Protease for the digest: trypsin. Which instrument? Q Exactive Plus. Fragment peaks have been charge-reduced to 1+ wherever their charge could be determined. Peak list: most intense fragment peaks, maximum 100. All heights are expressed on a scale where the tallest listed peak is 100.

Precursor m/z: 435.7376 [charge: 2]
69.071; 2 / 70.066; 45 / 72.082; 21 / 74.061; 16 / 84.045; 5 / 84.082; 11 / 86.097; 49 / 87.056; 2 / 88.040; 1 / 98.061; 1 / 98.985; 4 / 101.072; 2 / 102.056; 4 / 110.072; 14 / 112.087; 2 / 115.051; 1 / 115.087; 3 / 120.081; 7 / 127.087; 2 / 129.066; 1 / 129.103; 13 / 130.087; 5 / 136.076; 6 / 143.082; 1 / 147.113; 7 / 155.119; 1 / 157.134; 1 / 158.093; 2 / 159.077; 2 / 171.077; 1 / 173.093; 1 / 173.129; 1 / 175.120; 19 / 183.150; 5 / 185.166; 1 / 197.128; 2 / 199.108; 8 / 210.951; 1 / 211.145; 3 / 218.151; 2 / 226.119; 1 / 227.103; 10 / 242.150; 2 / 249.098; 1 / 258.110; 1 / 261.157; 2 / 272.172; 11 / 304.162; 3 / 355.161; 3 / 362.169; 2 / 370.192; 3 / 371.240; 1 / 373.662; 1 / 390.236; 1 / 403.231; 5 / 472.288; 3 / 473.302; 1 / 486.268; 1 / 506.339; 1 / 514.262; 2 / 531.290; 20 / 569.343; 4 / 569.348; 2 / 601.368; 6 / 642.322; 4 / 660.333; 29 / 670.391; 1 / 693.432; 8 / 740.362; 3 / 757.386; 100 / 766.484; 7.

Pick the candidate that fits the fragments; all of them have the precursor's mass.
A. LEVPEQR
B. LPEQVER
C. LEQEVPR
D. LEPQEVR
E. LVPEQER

B, which is LPEQVER. Matches (b and y ions) = 2 for A, 7 for B, 4 for C, 4 for D and 3 for E.

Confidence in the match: 99%
Interpreted peaks: 70.066 = Imm-P | 72.082 = Imm-V | 84.045 = Imm-E-H2O | 86.097 = Imm-L/I | 101.072 = Imm-Q | 102.056 = Imm-E | 112.087 = Imm-R-NH3 | 158.093 = y1-NH3 | 175.120 = y1 | 183.150 = a2 | 199.108 = int PE-CO | 211.145 = b2 | 227.103 = int PE | 258.110 = int EQ | 304.162 = y2 | 355.161 = int PEQ | 370.192 = y6-H2O^2+ | 403.231 = y3 | 514.262 = y4-NH3 | 531.290 = y4 | 642.322 = y5-H2O | 660.333 = y5 | 740.362 = y6-NH3 | 757.386 = y6